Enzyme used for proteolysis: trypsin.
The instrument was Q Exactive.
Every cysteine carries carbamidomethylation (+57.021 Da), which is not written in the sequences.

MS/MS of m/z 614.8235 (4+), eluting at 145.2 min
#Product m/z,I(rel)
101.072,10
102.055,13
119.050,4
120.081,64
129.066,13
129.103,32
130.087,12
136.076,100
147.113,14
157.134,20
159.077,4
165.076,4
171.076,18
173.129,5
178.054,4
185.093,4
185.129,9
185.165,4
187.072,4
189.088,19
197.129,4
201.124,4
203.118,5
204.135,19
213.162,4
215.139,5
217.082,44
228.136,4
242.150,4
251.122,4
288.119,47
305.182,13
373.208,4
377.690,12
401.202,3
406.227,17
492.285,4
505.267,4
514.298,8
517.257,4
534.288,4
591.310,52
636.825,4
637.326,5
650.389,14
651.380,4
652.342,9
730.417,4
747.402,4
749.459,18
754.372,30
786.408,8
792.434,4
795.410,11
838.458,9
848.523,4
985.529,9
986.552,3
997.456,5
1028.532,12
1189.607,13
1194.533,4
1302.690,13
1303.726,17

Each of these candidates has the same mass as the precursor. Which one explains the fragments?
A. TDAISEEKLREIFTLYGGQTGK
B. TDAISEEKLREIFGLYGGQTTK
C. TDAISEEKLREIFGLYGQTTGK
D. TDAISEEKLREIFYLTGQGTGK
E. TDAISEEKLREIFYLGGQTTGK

C, peptide TDAISEEKLREIFGLYGQTTGK.

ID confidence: 99%
Interpreted peaks: 101.072: immonium Q | 102.055: immonium E | 120.081: immonium F | 129.103: y1-H2O | 130.087: y1-NH3 | 136.076: immonium Y | 147.113: y1 | 157.134: int AI-CO | 159.077: int TG | 173.129: int IS-CO | 185.129: int AI | 187.072: int DA | 189.088: a2 | 201.124: int IS | 204.135: y2 | 217.082: b2 | 288.119: b3 | 305.182: y3 | 373.208: a4 | 377.690: y7^2 | 401.202: b4 | 406.227: y4 | 517.257: y5-NH3 | 534.288: y5 | 591.310: y6 | 636.825: b11^2 | 637.326: b11^2+i | 747.402: y20^3 | 754.372: y7 | 786.408: b14-H2O^2 | 795.410: b14^2 | 1028.532: y18^2